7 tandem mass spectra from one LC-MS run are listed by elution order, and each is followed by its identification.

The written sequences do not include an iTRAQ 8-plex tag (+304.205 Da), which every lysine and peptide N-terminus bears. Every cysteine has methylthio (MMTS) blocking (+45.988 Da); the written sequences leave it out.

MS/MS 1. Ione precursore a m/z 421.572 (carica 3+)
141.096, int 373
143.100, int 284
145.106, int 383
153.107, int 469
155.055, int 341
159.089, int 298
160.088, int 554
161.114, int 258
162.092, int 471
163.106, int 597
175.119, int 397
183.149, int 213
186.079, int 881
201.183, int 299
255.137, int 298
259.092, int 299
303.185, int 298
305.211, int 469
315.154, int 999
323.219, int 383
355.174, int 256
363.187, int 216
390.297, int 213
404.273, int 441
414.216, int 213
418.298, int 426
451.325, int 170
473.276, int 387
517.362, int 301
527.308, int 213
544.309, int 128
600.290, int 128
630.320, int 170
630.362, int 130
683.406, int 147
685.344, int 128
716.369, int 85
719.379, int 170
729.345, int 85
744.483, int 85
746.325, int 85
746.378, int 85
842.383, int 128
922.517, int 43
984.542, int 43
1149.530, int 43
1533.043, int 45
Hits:
1. LEGDAALNR (fairly high)
Formula: C46[13C]7H91N16[15N]O18 | Share of listed intensity explained: 17% | Protein: Protein SGT1 homolog (SUGT1, Q9Y2Z0)
Assignments: 175.119 y1; 473.276 y4; 544.309 y5; 716.369 y7; 418.298 b1; 719.379 b4; 390.297 a1; 305.211 cleaved tag

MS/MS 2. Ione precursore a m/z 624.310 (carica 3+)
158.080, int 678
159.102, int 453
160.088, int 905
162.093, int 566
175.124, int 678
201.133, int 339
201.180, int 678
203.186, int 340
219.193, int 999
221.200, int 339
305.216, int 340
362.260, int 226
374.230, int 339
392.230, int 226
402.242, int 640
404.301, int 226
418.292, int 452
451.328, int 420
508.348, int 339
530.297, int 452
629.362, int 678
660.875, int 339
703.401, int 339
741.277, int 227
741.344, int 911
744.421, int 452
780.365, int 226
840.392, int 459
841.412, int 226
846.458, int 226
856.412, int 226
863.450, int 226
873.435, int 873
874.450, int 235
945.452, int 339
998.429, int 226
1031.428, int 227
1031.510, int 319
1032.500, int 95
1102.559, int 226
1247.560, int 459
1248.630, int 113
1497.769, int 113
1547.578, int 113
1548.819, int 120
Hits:
1. SM[Oxidation]SDVSAEDVQNLR (fairly high)
Formula: C68[13C]7H127N22[15N]O30S | Share of listed intensity explained: 26% | Protein: LIM domain only protein 7 (LMO7, Q8WWI1)
Assignments: 402.242 y3; 530.297 y4; 629.362 y5; 873.435 y7; 1031.510 y9; 741.344 b4; 840.392 b5; 856.412 y7-NH3

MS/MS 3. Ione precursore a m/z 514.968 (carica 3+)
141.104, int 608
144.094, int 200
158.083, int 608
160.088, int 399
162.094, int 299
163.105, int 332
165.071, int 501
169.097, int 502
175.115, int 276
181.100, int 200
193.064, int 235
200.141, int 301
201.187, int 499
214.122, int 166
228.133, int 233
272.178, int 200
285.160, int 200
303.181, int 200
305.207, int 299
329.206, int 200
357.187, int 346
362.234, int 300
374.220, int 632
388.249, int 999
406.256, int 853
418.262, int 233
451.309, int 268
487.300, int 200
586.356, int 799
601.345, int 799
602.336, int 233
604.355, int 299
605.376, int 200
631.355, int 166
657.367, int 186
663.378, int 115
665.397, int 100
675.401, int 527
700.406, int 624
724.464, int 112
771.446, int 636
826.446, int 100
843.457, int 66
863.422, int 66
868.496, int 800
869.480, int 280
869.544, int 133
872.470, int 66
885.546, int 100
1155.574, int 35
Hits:
1. TPTAPAVNLAGAR (high)
Formula: C60[13C]7H115N20[15N]O20 | Share of listed intensity explained: 50% | Protein: Serine/arginine repetitive matrix protein 2 (SRRM2, Q9UQ35)
Assignments: 303.181 y3; 374.220 y4; 487.300 y5; 601.345 y6; 700.406 y7; 771.446 y8; 868.496 y9; 406.256 b1; 604.355 b3; 675.401 b4; 357.187 y4-NH3; 586.356 b3-H2O; 141.104 AP-CO internal; 169.097 AP internal; 200.141 NL-CO internal; 228.133 NL internal

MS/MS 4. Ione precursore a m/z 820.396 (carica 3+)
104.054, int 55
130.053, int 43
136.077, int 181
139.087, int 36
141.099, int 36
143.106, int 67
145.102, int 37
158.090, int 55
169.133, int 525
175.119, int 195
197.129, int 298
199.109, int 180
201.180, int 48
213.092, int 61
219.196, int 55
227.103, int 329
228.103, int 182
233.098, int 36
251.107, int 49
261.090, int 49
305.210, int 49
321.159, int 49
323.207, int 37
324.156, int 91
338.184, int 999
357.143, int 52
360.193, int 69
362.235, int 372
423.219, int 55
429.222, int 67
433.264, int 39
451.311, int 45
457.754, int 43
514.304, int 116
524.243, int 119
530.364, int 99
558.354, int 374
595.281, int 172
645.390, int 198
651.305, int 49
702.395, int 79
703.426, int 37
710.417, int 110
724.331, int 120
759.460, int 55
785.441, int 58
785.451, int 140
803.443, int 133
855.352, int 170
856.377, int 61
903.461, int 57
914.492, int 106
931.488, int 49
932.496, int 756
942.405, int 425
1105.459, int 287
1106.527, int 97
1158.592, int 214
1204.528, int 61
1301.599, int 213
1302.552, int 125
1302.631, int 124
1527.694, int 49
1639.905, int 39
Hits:
1. GPVSGTEPEPVYSMEAADYR (high)
Formula: C100[13C]7H163N26[15N]O37S | Share of listed intensity explained: 78% | Protein: Src substrate cortactin (CTTN, Q14247)
Assignments: 175.119 y1; 338.184 y2; 524.243 y4; 595.281 y5; 724.331 y6; 855.352 y7; 942.405 y8; 1105.459 y9; 1204.528 y10; 1301.599 y11; 651.305 y11++; 1527.694 y13; 362.235 b1; 558.354 b3; 645.390 b4; 702.395 b5; 803.443 b6; 932.496 b7; 1158.592 b9; 158.090 y1-NH3; 321.159 y2-NH3; 785.441 b6-H2O; 914.492 b7-H2O; 530.364 a3; 169.133 PV-CO internal; 197.129 PV internal; 199.109 EP-CO internal; 227.103 EP internal; 261.090 ME internal; 324.156 PEP internal; 360.193 PVY internal; 104.054 immonium M; 136.077 immonium Y; 305.210 cleaved tag

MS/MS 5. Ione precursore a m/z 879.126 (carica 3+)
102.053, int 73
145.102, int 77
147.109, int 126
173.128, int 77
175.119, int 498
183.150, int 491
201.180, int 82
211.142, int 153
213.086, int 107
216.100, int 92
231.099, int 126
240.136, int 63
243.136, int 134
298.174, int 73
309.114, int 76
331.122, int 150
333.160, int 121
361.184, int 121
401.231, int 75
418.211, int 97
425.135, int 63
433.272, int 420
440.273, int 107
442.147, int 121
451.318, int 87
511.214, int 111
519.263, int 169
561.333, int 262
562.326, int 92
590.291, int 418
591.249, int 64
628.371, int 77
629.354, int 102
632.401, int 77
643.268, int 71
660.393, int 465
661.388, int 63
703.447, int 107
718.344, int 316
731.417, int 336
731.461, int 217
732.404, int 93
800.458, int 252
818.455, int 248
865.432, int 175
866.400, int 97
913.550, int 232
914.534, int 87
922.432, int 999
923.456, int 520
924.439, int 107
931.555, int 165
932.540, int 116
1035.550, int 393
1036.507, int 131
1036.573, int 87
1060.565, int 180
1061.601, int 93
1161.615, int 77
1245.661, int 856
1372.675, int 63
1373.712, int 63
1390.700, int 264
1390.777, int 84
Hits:
1. QQVASLETNDPILGFQATNER (high)
Formula: C106[13C]7H183N32[15N]O39 | Share of listed intensity explained: 59% | Protein: NudC domain-containing protein 1 (NUDCD1, Q96RS6)
Assignments: 175.119 y1; 418.211 y3; 590.291 y5; 718.344 y6; 865.432 y7; 922.432 y8; 1245.661 y11; 433.272 b1; 561.333 b2; 660.393 b3; 818.455 b5; 931.555 b6; 1390.700 b10; 800.458 b5-H2O; 913.550 b6-H2O; 914.534 b6-NH3; 1372.675 b10-H2O; 1373.712 b10-NH3; 632.401 a3; 183.150 PI-CO internal; 211.142 PI internal; 213.086 DP internal; 216.100 TN internal; 231.099 ET internal; 243.136 LE internal

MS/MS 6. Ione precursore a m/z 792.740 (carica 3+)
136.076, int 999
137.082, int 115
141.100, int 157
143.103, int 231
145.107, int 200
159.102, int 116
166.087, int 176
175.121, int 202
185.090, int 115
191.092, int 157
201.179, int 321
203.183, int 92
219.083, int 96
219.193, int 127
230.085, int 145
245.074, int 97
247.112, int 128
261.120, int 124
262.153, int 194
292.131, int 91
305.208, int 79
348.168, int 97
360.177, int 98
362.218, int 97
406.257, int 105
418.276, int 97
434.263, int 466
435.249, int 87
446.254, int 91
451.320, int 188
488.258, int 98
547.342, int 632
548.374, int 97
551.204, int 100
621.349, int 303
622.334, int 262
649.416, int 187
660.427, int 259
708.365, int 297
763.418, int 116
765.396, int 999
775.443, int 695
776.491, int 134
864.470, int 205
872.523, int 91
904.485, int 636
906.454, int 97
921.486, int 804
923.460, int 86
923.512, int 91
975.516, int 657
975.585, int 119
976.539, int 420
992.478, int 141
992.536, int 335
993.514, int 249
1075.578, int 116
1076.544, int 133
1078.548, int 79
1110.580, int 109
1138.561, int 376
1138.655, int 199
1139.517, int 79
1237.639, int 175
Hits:
1. EILDEAYVM[Oxidation]AGVGSPYVSR (high)
Formula: C98[13C]7H166N25[15N]O34S | Share of listed intensity explained: 51% | Protein: Receptor tyrosine-protein kinase erbB-2 (ERBB2, P04626)
Assignments: 175.121 y1; 262.153 y2; 708.365 y6; 765.396 y7; 864.470 y8; 921.486 y9; 434.263 b1; 547.342 b2; 660.427 b3; 775.443 b4; 904.485 b5; 975.516 b6; 1237.639 b8; 406.257 a1; 219.083 M[Oxidation]A internal; 247.112 VM[Oxidation] internal; 136.076 immonium Y

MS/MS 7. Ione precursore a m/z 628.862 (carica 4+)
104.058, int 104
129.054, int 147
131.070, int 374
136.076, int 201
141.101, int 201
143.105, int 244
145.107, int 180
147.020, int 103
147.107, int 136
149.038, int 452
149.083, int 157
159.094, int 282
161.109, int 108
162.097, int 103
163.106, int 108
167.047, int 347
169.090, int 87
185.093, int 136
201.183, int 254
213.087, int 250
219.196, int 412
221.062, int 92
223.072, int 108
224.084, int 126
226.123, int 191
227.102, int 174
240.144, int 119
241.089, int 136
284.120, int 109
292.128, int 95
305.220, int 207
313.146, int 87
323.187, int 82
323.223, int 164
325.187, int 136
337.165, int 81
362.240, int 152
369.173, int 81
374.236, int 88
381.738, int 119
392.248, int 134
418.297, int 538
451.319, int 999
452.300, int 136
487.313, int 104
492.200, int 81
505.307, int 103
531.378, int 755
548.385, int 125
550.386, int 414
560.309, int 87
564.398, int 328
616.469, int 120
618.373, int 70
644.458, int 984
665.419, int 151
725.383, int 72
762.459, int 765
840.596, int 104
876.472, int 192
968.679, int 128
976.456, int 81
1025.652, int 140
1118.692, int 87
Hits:
1. IILPVQGPEPAAEMPDVK (high)
Formula: C100[13C]14H190N26[15N]2O32S | Share of listed intensity explained: 40% | Protein: A-kinase anchor protein 13 (AKAP13, Q12802)
Assignments: 451.319 y1; 550.386 y2; 665.419 y3; 762.459 y4; 381.738 y4++; 418.297 b1; 531.378 b2; 644.458 b3; 840.596 b5; 1025.652 b7; 876.472 y5-NH3; 616.469 a3; 325.187 PVQ internal

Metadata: This sample is of Homo sapiens origin. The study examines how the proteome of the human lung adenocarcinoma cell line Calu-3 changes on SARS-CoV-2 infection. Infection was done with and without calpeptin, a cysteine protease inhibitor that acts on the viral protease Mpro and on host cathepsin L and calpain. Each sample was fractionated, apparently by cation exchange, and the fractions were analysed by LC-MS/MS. Experimental condition: strain: Calu-3; material: cells. Enzyme: trypsin. The instrument used was TripleTOF 5600.